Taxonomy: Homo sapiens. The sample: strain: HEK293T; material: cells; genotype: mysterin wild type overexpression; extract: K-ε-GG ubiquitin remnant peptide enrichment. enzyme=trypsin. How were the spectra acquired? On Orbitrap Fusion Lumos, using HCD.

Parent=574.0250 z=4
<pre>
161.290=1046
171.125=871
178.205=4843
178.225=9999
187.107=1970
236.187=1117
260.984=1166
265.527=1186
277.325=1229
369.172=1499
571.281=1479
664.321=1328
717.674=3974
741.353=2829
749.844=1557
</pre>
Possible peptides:
* AAC[Carbamidomethyl]HLK[GG]LEDYDKAETEASK (75%)
* AAC[Carbamidomethyl]HLKLEDYDK[GG]AETEASK (15%)
The peaks do not settle the modification site.
Protein match: Protein unc-45 homolog A (UNC45A, Q9H3U1)
Location: 65-83
Organism: Homo sapiens
Peaks accounted for, taking the likeliest candidate:
y6 664.321
y10 2+ 571.281
y13 2+ 749.844
y17 3+ 717.674
y18 3+ 741.353